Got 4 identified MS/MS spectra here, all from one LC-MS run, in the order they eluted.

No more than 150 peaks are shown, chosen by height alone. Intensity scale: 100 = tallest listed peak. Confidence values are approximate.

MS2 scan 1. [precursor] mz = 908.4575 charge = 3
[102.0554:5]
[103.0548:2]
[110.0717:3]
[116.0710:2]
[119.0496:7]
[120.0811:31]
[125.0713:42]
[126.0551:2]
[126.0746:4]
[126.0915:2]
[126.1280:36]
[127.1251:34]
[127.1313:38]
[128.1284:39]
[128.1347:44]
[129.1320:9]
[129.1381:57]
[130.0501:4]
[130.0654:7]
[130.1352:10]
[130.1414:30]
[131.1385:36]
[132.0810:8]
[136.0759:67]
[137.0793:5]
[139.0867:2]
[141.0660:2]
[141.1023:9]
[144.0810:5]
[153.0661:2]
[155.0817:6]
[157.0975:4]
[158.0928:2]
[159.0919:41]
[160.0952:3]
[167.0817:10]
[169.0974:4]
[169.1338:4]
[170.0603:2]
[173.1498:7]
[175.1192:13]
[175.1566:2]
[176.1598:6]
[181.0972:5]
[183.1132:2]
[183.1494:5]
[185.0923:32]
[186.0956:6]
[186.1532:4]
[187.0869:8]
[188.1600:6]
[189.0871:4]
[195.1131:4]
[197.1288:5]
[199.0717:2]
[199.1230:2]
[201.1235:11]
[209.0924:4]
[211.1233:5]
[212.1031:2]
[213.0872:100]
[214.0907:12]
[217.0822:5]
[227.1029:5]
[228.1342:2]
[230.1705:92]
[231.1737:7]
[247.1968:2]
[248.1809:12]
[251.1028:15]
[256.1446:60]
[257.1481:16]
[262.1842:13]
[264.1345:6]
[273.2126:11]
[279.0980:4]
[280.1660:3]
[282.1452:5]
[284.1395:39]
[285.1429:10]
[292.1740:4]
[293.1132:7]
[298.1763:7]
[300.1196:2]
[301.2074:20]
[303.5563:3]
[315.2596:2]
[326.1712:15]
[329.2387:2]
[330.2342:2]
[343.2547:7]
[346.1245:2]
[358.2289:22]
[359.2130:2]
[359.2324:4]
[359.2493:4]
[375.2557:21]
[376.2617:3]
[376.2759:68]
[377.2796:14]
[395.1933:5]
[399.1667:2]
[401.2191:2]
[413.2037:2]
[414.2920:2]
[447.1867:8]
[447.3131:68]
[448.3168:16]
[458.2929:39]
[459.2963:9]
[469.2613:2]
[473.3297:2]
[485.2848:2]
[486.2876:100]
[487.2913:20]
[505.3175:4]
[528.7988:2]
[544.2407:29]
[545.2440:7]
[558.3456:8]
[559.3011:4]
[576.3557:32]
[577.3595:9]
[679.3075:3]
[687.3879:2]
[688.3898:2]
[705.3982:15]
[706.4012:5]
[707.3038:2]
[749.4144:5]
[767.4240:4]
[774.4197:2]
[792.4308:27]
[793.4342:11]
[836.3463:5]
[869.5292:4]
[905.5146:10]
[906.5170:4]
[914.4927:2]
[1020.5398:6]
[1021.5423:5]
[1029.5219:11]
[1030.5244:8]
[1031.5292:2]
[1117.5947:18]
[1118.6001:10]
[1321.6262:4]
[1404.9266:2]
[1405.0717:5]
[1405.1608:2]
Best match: (+229.16)-AGQPPSFDYEPWPDISEEAK(+229.16) selected as M+2
Conf.: 99%
Modifications: a TMT 6/10/11-plex tag on the N-terminus and a TMT 6/10/11-plex tag on K20
Elemental formula: C119[13C]8H183N25[15N]2O39
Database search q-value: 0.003
Peak identities: 486.2876 b3+, 213.0872 internal PD, 230.1705 tag ion, 447.3131 y2+, 376.2759 y1+, 136.0759 imm(Y), 256.1446 internal PW-CO, 129.1381 tag reporter, 128.1347 tag reporter, 159.0919 imm(W), 128.1284 tag reporter, 284.1395 internal PW, 458.2929 a3+, 127.1313 tag reporter, 131.1385 tag reporter, 126.1280 tag reporter, 127.1251 tag reporter, 576.3557 y3+, 185.0923 internal PS, 120.0811 imm(F), 130.1414 tag reporter, 544.2407 internal PPSFD, 792.4308 y5+, 358.2289 b2+, 487.2913 b3+ iso1, 301.2074 b1+, 1117.5947 y8+, 448.3168 y2+ iso1, 257.1481 internal PW-CO iso1, 326.1712 internal PDI, 251.1028 internal DY-CO, 705.3982 y4+, 377.2796 y1+ iso1, 214.0907 internal PD iso1, 793.4342 y5+ iso1, 201.1235 internal IS, 1029.5219 b8+, 273.2126 a1+, 167.0817 internal PS-H2O, 1118.6001 y8+ iso1, 130.1352 tag reporter, 285.1429 internal PW iso1, 905.5146 y6+, 129.1320 tag reporter, 459.2963 a3+ iso1, 577.3595 y3+ iso1, 558.3456 y3-H2O+, 447.1867 internal PSFD, 1030.5244 b8+ iso1, 545.2440 internal PPSFD iso1, 293.1132 internal YE, 231.1737 tag ion iso1, 186.0956 internal PS iso1, 264.1345 internal PPS-H2O, 1020.5398 y7+, 706.4012 y4+ iso1, 227.1029 internal EP, 217.0822 internal SE, 282.1452 internal PPS, 102.0554 imm(E), 749.4144 b6-H2O+, 1021.5423 y7+ iso1, 137.0793 imm(Y) iso1, 906.5170 y6+ iso1, 279.0980 internal DY, 157.0975 internal PS-CO, 195.1131 internal PP, 559.3011 y8++, 1321.6262 b10+, 209.0924 internal EP-H2O, 767.4240 b6+, 359.2324 b2+ iso1, 359.2493 y1-NH3+, 189.0871 internal SE-CO, 160.0952 imm(W) iso1, 280.1660 y3-NH3++, 199.0717 internal SE-H2O, 399.1667 internal WPD, 346.1245 internal SEE, 687.3879 y4-H2O+, 914.4927 b7+, 688.3898 y4-H2O+ iso1, 330.2342 a2+, 774.4197 y5-H2O+, 1031.5292 b8+ iso2, 183.1132 internal IS-H2O, 469.2613 b3-NH3+, 413.2037 internal PDIS, 707.3038 internal PPSFDY

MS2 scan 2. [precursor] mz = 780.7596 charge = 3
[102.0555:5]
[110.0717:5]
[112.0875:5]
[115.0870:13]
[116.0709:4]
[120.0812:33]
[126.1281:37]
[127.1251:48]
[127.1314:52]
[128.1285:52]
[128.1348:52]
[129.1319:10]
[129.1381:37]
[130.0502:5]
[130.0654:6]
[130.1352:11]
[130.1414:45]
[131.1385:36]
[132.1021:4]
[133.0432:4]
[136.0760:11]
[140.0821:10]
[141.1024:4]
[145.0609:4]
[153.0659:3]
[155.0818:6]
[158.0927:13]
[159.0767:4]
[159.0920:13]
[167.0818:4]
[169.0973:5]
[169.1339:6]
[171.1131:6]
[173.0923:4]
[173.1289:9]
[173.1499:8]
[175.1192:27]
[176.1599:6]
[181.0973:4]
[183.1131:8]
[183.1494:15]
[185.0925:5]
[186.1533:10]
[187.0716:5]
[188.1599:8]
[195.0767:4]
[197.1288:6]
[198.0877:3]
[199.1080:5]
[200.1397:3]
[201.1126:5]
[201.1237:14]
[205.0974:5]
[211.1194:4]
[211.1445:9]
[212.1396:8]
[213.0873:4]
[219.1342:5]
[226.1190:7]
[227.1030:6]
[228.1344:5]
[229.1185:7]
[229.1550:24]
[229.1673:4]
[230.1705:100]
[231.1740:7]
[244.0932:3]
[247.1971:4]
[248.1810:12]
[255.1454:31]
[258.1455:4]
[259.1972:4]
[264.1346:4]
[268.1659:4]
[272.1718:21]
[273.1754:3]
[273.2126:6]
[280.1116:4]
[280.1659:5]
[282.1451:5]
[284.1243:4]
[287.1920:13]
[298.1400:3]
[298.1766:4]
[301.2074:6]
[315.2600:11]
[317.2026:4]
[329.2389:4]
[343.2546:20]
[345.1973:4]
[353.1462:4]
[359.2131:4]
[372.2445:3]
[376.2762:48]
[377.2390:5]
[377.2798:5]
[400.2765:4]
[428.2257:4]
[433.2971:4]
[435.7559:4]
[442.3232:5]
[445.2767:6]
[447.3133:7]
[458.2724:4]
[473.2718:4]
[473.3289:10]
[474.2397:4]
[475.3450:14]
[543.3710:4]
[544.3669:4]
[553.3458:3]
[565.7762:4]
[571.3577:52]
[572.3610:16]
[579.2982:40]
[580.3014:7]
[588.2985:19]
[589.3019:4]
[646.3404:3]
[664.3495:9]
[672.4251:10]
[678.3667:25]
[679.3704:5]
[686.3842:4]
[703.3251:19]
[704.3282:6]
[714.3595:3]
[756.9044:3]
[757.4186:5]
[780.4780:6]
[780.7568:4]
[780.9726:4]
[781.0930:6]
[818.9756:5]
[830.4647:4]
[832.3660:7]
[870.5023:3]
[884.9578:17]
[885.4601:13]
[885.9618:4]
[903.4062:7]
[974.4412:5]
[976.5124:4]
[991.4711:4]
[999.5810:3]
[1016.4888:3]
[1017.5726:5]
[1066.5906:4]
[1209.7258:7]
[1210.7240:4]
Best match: (+229.16)-GWDDEAARPLSLIDISVPR selected as M+1
Conf.: 99%
Modifications: a TMT 6/10/11-plex tag on the N-terminus
Elemental formula: C101[13C]4H168N27[15N]O32
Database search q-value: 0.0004
Peak identities: 230.1705 tag ion, 127.1314 tag reporter, 571.3577 y5+, 128.1285 tag reporter, 128.1348 tag reporter, 127.1251 tag reporter, 130.1414 tag reporter, 126.1281 tag reporter, 129.1381 tag reporter, 131.1385 tag reporter, 255.1454 y2-NH3+, 175.1192 y1+, 272.1718 y2+, 588.2985 b3+, 703.3251 b4+, 884.9578 b14++, 572.3610 y5+ iso1, 159.0920 imm(W), 885.4601 b14++ iso1, 287.1920 b1+, 158.0927 y1-NH3+, 130.1352 tag reporter, 129.1319 tag reporter, 903.4062 b6+, 231.1740 tag ion iso1, 1209.7258 y11+, 832.3660 b5+, 704.3282 b4+ iso1, 445.2767 a2+, 112.0875 imm(R-NH3), 280.1659 internal PLS-H2O, 102.0555 imm(E), 818.9756 y15++, 974.4412 b7+, 473.2718 b2+, 298.1766 internal PLS, 259.1972 a1+, 565.7762 b8++, 686.3842 y6+, 976.5124 b16-NH3++, 885.9618 b14++ iso2, 1210.7240 y11+ iso1, 428.2257 internal EAAR, 458.2724 y4+, 589.3019 b3+ iso1, 553.3458 y5-H2O+, 273.1754 y2+ iso1, 714.3595 b11++, 999.5810 y9+

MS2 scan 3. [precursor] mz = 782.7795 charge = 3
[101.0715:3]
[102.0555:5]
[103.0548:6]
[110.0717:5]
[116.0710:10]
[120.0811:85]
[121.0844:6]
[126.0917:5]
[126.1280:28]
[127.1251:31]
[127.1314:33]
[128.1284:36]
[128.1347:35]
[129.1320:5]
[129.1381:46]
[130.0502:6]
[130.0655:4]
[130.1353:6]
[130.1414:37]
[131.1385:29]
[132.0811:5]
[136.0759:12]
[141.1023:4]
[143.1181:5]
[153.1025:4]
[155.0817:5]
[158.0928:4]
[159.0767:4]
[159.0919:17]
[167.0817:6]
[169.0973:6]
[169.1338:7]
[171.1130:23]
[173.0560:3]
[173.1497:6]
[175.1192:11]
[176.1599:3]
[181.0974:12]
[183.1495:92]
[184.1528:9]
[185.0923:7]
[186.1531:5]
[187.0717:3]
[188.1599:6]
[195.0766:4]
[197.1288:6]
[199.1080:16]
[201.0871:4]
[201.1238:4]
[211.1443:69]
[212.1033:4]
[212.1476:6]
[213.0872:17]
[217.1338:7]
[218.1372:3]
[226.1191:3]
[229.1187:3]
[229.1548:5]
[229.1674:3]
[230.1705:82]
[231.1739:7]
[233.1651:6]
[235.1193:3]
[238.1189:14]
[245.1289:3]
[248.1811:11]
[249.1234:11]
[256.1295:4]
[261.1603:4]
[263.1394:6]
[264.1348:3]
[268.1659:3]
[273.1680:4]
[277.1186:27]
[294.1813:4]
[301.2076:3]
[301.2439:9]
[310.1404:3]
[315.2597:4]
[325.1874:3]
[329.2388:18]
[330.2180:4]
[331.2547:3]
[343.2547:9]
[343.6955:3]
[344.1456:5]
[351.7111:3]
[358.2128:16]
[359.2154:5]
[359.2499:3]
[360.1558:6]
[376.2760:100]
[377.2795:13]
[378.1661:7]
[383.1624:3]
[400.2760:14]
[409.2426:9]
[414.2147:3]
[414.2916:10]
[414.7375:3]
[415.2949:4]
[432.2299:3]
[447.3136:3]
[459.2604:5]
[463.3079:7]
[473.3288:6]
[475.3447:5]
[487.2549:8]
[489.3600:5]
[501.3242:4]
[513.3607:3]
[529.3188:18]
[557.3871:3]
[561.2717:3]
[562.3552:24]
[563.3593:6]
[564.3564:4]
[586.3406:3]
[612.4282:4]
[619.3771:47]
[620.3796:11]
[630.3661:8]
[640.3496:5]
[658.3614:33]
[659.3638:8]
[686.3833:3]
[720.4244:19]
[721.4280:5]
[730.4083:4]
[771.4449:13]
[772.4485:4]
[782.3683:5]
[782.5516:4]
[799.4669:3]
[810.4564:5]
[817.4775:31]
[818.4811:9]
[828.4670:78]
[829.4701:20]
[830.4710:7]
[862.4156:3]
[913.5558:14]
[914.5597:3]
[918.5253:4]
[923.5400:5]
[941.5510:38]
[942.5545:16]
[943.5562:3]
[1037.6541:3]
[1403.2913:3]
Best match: (+229.16)-VAEELGLPLFETPTGWK(+229.16) selected as M+1
Conf.: 99%
Modifications: a TMT 6/10/11-plex tag on the N-terminus and a TMT 6/10/11-plex tag on K17
Elemental formula: C105[13C]8H175N21[15N]2O30
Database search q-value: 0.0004
Peak identities: 376.2760 y1+, 183.1495 internal LP-CO, 120.0811 imm(F), 230.1705 tag ion, 828.4670 b6+, 211.1443 internal LP, 619.3771 y3+, 129.1381 tag reporter, 941.5510 b7+, 130.1414 tag reporter, 128.1284 tag reporter, 128.1347 tag reporter, 127.1314 tag reporter, 658.3614 b4+, 817.4775 y5+, 127.1251 tag reporter, 131.1385 tag reporter, 126.1280 tag reporter, 277.1186 internal FE, 562.3552 y2+, 171.1130 internal LG, 829.4701 b6+ iso1, 720.4244 y4+, 529.3188 b3+, 329.2388 b1+, 159.0919 imm(W), 942.5545 b7+ iso1, 199.1080 internal TP, 358.2128 internal PLF, 238.1189 internal PTG-H2O, 913.5558 a7+, 400.2760 b2+, 377.2795 y1+ iso1, 771.4449 b5+, 181.0974 internal TP-H2O, 249.1234 internal FE-CO, 620.3796 y3+ iso1, 818.4811 y5+ iso1, 301.2439 a1+, 184.1528 internal LP-CO iso1, 409.2426 y5++, 487.2549 internal PLFE, 630.3661 a4+, 659.3638 b4+ iso1, 378.1661 internal FET, 231.1739 tag ion iso1, 830.4710 b6+ iso2, 121.0844 imm(F) iso1, 233.1651 internal LF-CO, 212.1476 internal LP iso1, 360.1558 internal FET-H2O, 563.3593 y2+ iso1, 130.1353 tag reporter, 359.2154 internal PLF iso1, 923.5400 b7-H2O+, 640.3496 b4-H2O+, 721.4280 y4+ iso1, 810.4564 b6-H2O+, 102.0555 imm(E), 129.1320 tag reporter, 143.1181 internal LG-CO, 273.1680 y2-NH3++, 256.1295 internal PTG, 918.5253 y6+, 772.4485 b5+ iso1, 159.0767 internal TG, 201.0871 internal AE, 501.3242 a3+, 261.1603 internal LF, 914.5597 a7+ iso1, 799.4669 y5-H2O+, 268.1659 internal GLP, 943.5562 b7+ iso2, 359.2499 y1-NH3+, 351.7111 y4-H2O++

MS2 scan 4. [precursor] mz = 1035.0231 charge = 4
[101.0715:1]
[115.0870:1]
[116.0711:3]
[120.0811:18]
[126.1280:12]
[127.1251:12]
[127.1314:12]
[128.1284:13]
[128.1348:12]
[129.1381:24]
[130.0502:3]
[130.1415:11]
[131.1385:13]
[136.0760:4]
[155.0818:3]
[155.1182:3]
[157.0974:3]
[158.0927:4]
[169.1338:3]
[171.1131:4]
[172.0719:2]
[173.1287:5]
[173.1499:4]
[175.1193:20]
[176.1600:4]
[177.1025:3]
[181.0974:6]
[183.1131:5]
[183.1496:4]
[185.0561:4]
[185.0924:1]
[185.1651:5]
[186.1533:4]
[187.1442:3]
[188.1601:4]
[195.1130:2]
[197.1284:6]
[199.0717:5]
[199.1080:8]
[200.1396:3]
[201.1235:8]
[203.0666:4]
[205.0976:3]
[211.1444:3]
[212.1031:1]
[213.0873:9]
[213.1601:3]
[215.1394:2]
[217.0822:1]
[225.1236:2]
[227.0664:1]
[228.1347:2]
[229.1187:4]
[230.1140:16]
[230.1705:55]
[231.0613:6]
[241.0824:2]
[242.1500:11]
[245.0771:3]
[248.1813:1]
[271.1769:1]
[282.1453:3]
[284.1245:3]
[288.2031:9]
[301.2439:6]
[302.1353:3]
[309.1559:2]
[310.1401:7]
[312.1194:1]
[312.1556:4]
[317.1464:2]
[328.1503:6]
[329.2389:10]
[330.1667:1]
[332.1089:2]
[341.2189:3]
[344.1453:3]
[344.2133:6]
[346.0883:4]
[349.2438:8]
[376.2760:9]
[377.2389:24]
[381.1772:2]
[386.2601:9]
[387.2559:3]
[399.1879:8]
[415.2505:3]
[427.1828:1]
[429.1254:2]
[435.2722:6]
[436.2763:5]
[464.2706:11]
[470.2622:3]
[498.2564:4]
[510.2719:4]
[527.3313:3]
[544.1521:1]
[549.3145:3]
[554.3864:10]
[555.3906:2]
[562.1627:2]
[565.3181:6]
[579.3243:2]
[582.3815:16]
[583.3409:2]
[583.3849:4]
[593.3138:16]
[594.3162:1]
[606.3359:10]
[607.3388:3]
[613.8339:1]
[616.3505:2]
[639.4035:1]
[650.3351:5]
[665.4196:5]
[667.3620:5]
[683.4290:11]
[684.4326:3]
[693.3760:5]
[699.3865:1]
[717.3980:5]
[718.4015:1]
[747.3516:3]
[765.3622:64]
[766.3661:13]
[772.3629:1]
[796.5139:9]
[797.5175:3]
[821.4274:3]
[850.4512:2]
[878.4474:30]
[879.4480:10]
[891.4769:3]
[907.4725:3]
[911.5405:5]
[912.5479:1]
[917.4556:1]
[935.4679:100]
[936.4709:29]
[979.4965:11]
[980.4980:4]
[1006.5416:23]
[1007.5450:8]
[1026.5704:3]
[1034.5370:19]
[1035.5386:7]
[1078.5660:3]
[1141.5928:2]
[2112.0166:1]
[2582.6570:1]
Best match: (+229.16)-VGPVTIDDDSEDDDLTVIQVPTEAVGFVTGSQGNFLR selected as M+2
Conf.: 90%
Modifications: a TMT 6/10/11-plex tag on the N-terminus
Elemental formula: C177[13C]4H285N44[15N]O65
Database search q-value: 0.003
Peak identities: 230.1705 tag ion, 878.4474 y8+, 129.1381 tag reporter, 175.1193 y1+, 120.0811 imm(F), 582.3815 b4+, 131.1385 tag reporter, 128.1284 tag reporter, 126.1280 tag reporter, 127.1251 tag reporter, 128.1348 tag reporter, 127.1314 tag reporter, 130.1415 tag reporter, 979.4965 y9+, 683.4290 b5+, 329.2389 b1+, 554.3864 a4+, 879.4480 y8+ iso1, 606.3359 y5+, 288.2031 y2+, 386.2601 b2+, 796.5139 b6+, 399.1879 internal PTEA, 310.1401 internal PTE-H2O, 435.2722 y3+, 301.2439 a1+, 328.1503 internal PTE, 665.4196 b5-H2O+, 911.5405 b7+, 498.2564 internal PTEAV, 346.0883 internal DDD, 980.4980 y9+ iso1, 158.0927 y1-NH3+, 312.1556 internal TID-H2O, 583.3849 b4+ iso1, 1026.5704 b8+, 821.4274 y7+, 684.4326 b5+ iso1, 607.3388 y5+ iso1, 341.2189 internal VIQ, 302.1353 internal TEA, 284.1245 internal TEA-H2O, 549.3145 y4+, 344.1453 internal IDD, 1078.5660 y10+, 797.5175 b6+ iso1, 228.1347 internal AVG, 555.3906 a4+ iso1, 332.1089 internal DSE, 1141.5928 b9+, 271.1769 y2-NH3+, 101.0715 imm(Q), 330.1667 internal TID, 912.5479 b7+ iso1

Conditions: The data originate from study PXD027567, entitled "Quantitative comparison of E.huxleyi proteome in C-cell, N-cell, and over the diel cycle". Taxon: Emiliania huxleyi. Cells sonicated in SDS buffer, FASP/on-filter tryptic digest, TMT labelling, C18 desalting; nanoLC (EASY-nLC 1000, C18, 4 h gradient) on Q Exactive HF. Digest: trypsin. The measurements used Q Exactive HF as the mass spectrometer and HCD for fragmentation.